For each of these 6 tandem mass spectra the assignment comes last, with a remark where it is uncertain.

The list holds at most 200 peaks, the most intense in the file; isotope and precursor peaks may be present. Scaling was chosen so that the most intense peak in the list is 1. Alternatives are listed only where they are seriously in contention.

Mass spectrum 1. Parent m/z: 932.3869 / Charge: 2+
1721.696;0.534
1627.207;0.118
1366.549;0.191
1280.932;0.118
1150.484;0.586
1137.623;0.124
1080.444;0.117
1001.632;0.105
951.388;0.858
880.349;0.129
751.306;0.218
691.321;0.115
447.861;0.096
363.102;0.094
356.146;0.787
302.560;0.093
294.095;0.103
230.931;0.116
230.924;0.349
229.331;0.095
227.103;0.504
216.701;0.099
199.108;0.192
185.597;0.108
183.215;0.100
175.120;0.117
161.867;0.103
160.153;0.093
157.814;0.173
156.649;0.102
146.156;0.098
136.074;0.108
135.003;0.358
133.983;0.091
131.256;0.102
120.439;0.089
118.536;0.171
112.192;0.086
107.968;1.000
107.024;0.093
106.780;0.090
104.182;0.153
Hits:
1. AAPEESEAQAEGC[+57.0215]SE[+14.0157]ER | 20%
2. AAPEESEAQAEGC[+57.0215]SEE[+14.0157]R | 20%
Same sequence; the site is what is uncertain.
Measured neutral mass: 1862.759 Da
What each peak is (first sequence):
- 175.120: y1 +R
- 751.306: y6
- 880.349: y7 +E
- 951.388: y8 +A
- 1150.484: y10 +AQ
- 1366.549: y12 +SE
- 1721.696: y15 +PEE
- 356.146: internal-PEE

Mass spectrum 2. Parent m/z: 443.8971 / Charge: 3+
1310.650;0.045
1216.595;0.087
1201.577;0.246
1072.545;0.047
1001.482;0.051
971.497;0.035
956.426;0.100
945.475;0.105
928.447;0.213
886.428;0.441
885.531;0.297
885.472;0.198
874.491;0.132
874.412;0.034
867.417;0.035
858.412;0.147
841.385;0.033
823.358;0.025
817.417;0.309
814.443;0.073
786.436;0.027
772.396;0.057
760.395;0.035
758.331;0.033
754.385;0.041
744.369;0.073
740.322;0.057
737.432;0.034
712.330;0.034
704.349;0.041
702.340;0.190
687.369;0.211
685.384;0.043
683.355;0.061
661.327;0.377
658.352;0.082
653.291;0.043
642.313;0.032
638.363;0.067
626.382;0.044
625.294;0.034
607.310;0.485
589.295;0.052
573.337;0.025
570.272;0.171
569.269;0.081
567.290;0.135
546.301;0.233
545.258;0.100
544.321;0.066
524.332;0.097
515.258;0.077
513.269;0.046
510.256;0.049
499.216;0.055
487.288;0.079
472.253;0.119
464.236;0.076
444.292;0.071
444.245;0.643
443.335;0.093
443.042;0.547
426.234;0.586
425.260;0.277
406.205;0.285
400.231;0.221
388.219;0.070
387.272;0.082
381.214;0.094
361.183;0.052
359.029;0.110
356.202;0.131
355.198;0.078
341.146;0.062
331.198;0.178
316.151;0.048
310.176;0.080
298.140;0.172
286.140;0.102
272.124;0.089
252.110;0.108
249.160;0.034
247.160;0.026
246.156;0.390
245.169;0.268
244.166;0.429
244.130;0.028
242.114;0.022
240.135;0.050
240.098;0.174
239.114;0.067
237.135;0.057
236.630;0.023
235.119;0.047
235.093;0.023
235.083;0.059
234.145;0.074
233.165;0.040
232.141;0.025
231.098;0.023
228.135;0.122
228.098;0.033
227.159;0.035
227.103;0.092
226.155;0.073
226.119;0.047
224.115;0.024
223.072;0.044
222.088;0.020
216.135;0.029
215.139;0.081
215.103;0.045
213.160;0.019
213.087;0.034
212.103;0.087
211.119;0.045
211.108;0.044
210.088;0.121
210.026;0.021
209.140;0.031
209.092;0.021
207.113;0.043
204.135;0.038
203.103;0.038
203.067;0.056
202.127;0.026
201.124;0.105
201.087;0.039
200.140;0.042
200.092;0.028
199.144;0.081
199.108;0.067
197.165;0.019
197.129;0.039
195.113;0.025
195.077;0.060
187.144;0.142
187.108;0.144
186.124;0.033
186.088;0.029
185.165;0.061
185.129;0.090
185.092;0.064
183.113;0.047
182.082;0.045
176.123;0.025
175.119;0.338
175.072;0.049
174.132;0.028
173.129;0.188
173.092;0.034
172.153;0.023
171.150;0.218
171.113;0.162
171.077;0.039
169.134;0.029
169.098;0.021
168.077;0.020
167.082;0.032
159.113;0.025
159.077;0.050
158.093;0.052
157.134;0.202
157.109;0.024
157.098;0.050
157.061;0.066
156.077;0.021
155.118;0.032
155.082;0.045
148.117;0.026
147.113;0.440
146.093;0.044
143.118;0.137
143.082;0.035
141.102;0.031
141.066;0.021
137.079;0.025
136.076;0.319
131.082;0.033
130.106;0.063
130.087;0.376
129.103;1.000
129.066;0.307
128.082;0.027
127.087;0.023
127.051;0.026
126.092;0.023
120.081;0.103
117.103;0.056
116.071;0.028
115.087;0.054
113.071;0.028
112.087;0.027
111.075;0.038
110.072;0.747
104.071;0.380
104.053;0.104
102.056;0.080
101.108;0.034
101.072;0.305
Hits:
1. LGDVQGVN[+0.9840]NKER | 90%
Formula: C54H92N18O21
Intensity explained: 14%
Measured neutral mass: 1328.669 Da
What each peak is:
- 175.119: y1 +R
- 546.301: y4 +NKE
- 661.327: y5 +N[+0.9840]
- 760.395: y6 +V
- 817.417: y7 +G
- 945.475: y8 +Q
- 1216.595: y11 +GDV
- 406.205: y11^3+
- 171.113: b2 +LG
- 286.140: b3 +D
- 513.269: b5 +VQ
- 157.109: y1-H2O
- 158.093: y1-NH3
- 928.447: y8-NH3
- 464.236: y8-H2O^2+
- 143.118: a2
- 101.072: imm Q
- 101.108: imm K
- 102.056: imm E
- 112.087: imm R-NH3
- 176.123: y1 isotope

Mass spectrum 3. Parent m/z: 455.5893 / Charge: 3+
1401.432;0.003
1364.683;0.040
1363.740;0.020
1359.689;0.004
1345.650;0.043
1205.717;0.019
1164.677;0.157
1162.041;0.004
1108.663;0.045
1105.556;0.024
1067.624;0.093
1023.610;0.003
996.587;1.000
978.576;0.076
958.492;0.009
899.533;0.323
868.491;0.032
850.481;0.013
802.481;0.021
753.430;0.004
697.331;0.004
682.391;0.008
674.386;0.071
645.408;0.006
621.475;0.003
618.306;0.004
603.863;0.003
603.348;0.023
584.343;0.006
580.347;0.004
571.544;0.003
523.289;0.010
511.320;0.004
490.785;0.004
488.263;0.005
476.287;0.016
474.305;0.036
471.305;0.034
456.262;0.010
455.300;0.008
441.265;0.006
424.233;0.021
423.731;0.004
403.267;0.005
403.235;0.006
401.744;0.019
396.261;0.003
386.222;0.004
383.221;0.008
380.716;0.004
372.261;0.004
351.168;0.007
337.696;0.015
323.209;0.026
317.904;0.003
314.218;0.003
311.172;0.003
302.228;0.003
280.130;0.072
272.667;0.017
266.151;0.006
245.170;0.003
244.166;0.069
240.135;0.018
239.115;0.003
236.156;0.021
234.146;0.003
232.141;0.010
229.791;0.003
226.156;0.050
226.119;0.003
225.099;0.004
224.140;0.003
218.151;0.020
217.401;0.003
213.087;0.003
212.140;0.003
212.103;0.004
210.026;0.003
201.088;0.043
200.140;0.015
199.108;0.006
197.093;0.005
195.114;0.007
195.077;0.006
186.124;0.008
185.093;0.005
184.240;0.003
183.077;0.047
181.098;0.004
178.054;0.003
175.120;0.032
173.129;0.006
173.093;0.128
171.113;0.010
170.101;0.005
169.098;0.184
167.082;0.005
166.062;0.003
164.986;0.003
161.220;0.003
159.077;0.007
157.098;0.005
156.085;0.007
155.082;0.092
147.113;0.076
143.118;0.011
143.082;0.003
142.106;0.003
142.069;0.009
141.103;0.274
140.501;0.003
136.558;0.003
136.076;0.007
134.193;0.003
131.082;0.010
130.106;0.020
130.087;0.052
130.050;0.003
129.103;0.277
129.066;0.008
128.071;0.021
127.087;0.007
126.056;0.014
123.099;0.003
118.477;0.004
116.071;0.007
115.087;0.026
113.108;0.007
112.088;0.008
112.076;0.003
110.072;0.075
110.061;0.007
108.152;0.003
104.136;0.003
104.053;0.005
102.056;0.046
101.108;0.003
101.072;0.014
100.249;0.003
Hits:
1. EAPAPPKAEAK[+57.0215]AK | 70%
Measured neutral mass: 1363.746 Da
What each peak is:
- 147.113: y1 +K
- 218.151: y2 +A
- 403.267: y3 +K[+57.0215]
- 474.305: y4 +A
- 603.348: y5 +E
- 674.386: y6 +A
- 337.696: y6^2+
- 802.481: y7 +K
- 401.744: y7^2+
- 899.533: y8 +P
- 996.587: y9 +P
- 1067.624: y10 +A
- 1164.677: y11 +P
- 201.088: b2 +EA
- 129.103: y1-H2O
- 130.087: y1-NH3
- 200.140: y2-H2O
- 441.265: y8-H2O^2+
- 978.576: y9-H2O
- 183.077: b2-H2O
- 280.130: b3-H2O
- 351.168: b4-H2O
- 102.056: a1
- 173.093: a2
- 141.103: internal-AP-CO
- 169.098: internal-AP
- 195.114: internal-PP
- 226.156: internal-PK
- 240.135: internal-APA
- 266.151: internal-PAP
- 323.209: internal-PPK
- 523.289: internal-PPKAE
- 682.391: internal-PKAEAK[+57.0215]
- 101.108: imm K
- 130.106: y1-H2O isotope
- 142.106: internal-AP-CO isotope
- 170.101: internal-AP isotope

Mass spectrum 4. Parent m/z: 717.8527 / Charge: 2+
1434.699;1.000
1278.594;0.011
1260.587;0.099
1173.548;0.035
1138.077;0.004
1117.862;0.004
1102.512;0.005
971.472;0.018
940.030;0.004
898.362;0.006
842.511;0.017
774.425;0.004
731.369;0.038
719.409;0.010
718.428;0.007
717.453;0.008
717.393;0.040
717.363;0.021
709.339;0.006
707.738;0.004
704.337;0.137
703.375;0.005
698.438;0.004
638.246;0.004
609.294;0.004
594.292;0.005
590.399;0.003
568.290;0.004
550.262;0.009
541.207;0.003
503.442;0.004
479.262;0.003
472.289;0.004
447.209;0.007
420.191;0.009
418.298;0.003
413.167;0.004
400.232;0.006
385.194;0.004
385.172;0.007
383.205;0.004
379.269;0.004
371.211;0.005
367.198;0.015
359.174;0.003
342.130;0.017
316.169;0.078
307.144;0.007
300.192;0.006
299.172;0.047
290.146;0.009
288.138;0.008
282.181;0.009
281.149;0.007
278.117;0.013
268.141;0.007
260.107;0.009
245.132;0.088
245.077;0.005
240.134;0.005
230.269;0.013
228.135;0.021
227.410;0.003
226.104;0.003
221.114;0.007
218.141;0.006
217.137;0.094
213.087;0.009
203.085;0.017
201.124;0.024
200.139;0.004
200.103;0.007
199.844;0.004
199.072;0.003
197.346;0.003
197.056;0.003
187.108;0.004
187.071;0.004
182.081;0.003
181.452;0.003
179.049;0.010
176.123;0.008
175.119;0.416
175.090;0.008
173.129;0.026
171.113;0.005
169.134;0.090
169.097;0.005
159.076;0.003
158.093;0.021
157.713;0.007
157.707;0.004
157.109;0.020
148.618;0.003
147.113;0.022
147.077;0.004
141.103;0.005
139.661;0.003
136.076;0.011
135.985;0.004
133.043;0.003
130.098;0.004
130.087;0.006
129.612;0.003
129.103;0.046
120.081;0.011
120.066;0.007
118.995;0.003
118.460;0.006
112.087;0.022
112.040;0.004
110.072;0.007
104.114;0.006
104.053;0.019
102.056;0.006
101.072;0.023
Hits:
1. LMAMQRPGPYDR | 90%
Formula: C61H99N19O17S2
Intensity explained: 73%
Measured neutral mass: 1433.691 Da
What each peak is:
- 175.119: y1 +R
- 290.146: y2 +D
- 550.262: y4 +PY
- 704.337: y6 +PG
- 245.132: b2 +LM
- 316.169: b3 +A
- 447.209: b4 +M
- 731.369: b6 +QR
- 1260.587: b11
- 157.109: y1-H2O
- 158.093: y1-NH3
- 971.472: y8-NH3
- 1102.512: y9-NH3
- 1173.548: y10-NH3
- 217.137: a2
- 703.375: a6
- 709.339: prec-NH3^2+
- 1434.699: prec
- 175.090: internal-MA-CO
- 203.085: internal-MA
- 260.107: internal-MQ
- 101.072: imm Q
- 104.053: imm M
- 112.087: imm R-NH3
- 136.076: imm Y
- 176.123: y1 isotope
- 218.141: a2 isotope

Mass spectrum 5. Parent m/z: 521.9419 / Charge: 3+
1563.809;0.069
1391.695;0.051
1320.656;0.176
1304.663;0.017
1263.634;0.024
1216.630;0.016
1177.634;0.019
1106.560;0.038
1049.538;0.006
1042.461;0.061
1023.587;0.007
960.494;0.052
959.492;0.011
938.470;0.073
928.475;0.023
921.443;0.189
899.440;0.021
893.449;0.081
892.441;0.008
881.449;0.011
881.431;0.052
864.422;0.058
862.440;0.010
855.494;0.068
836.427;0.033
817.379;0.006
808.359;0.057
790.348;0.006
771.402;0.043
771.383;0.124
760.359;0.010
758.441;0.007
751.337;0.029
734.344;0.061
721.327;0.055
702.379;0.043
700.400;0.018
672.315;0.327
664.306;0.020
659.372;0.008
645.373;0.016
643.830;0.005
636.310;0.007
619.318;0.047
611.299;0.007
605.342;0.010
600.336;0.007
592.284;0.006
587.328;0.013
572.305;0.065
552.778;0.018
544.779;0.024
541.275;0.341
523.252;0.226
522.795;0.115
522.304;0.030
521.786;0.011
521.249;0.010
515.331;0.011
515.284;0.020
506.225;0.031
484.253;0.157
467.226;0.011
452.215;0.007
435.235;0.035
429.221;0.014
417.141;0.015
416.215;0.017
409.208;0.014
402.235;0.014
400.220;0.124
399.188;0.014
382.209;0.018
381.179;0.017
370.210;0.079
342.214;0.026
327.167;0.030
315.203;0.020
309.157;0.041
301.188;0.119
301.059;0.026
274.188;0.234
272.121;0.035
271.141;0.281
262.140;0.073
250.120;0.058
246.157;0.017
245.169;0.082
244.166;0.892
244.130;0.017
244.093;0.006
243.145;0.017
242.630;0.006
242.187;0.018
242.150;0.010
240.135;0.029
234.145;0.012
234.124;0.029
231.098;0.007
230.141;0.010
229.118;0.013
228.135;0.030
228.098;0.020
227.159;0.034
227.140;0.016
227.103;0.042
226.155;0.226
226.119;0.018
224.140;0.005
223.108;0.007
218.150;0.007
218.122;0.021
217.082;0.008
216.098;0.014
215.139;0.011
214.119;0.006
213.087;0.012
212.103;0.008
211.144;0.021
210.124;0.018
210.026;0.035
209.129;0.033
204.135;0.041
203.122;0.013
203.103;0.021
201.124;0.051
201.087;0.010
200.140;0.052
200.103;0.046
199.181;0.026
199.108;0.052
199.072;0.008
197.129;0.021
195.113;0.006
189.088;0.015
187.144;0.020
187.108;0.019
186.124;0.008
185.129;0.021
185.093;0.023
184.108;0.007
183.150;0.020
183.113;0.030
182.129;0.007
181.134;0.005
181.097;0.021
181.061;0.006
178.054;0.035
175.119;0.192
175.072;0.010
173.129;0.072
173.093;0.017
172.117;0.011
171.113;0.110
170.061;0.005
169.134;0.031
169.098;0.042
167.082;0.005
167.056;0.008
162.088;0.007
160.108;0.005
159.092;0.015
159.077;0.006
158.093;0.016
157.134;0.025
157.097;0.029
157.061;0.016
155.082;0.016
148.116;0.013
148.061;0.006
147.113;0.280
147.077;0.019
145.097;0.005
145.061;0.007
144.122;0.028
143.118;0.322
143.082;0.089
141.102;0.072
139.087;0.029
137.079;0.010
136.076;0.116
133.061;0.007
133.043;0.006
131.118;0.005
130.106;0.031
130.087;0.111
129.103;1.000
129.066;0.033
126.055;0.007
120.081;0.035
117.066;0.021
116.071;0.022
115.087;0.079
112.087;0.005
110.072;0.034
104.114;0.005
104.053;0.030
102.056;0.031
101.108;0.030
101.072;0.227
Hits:
1. SQRYESLKGVD[+57.0215]PK | 35%
2. SQRYE[+57.0215]SLKGVDPK | 20%
3. [+57.0215]-SQRYESLKGVDPK | 10%
4. SQRYESLK[+57.0215]GVDPK | 5%
Same sequence; the site is what is uncertain.
Measured neutral mass: 1562.804 Da
What each peak is (first sequence):
- 147.113: y1 +K
- 244.166: y2 +P
- 416.215: y3 +D[+57.0215]
- 515.284: y4 +V
- 572.305: y5 +G
- 700.400: y6 +K
- 216.098: b2 +SQ
- 664.306: b5 +RYE
- 751.337: b6 +S
- 864.422: b7 +L
- 1049.538: b9 +KG
- 1320.656: b11 +VD[+57.0215]
- 129.103: y1-H2O
- 130.087: y1-NH3
- 226.155: y2-H2O
- 227.140: y2-NH3
- 399.188: y3-NH3
- 199.072: b2-NH3
- 636.310: a5
- 836.427: a7
- 1563.809: prec
- 101.072: imm Q
- 101.108: imm K
- 102.056: imm E
- 112.087: imm R-NH3
- 136.076: imm Y
- 130.106: y1-H2O isotope
- 137.079: imm Y isotope
- 148.116: y1 isotope
- 227.159: y2-H2O isotope
- 245.169: y2 isotope

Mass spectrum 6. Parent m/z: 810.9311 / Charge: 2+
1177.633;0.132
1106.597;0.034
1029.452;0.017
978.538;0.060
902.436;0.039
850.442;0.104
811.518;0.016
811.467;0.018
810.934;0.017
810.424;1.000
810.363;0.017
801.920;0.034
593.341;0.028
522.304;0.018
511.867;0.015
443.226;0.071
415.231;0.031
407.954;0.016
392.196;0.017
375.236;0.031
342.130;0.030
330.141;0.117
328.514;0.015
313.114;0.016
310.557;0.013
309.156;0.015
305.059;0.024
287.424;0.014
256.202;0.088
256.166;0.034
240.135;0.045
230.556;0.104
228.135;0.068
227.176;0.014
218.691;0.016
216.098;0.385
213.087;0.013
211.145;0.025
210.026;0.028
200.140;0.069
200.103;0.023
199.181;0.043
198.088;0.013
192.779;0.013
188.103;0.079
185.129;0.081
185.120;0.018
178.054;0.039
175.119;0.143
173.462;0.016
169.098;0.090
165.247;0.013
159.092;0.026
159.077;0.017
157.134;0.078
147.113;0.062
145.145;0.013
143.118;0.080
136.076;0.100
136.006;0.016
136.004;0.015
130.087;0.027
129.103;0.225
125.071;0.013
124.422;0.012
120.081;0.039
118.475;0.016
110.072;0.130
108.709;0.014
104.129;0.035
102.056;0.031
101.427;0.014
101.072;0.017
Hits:
1. NTNIAQKQEAFSIR at M+1 | 99%
Formula: C69H114N22O23
Intensity explained: 54%
Measured neutral mass: 1619.848 Da (M+1 peak)
What each peak is:
- 175.119: y1 +R
- 375.236: y3 +SI
- 522.304: y4 +F
- 593.341: y5 +A
- 850.442: y7 +QE
- 978.538: y8 +K
- 1106.597: y9 +Q
- 1177.633: y10 +A
- 216.098: b2 +NT
- 330.141: b3 +N
- 443.226: b4 +I
- 198.088: b2-H2O
- 313.114: b3-NH3
- 188.103: a2
- 415.231: a4
- 801.920: prec-NH3^2+
- 810.424: prec^2+
- 101.072: imm Q
- 102.056: imm E
- 120.081: imm F

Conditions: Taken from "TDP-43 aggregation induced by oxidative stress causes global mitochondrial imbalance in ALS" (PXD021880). Organism(s): Mus musculus. Digested with trypsin. Run on Q Exactive HF. These are deconvoluted peaks, so an ion of higher charge, the precursor included, can appear at its 1+ m/z.